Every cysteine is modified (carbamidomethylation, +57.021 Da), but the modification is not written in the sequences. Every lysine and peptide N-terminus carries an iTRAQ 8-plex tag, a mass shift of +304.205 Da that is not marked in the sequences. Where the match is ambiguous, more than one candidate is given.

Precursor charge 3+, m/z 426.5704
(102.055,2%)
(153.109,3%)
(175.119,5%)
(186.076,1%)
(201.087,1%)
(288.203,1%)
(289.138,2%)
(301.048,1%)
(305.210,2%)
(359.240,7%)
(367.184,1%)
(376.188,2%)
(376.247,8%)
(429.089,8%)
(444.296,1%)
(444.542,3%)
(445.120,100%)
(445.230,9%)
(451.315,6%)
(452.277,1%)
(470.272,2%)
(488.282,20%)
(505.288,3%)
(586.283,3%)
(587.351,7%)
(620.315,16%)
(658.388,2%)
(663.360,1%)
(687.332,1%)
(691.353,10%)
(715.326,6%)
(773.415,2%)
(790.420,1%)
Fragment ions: y1 = 175.119, y2 = 288.203, y3 = 359.240, y4 = 488.282, y5 = 587.351, y6 = 658.388, y7 = 773.415, b1 = 376.247, b2 = 505.288, b3 = 620.315, b4 = 691.353, b5 = 790.420, y4-H2O = 470.272, a4 = 663.360, imm E = 102.055, whole tag = 305.210
Proposed sequence: AEDAVEAIR [firm]
PTMs: only the fixed ones | Theoretical neutral mass: 1276.6930 Da | Matched intensity: 37% | Residues the ladder does not order: none

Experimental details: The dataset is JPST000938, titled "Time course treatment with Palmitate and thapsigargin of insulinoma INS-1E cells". Organism: Rattus rattus. Sample conditions: material: INS-1E insulinoma cells; strain: INS-1E. The sample was digested using trypsin. Spectra were acquired by HCD fragmentation; the instrument was LTQ Orbitrap Velos.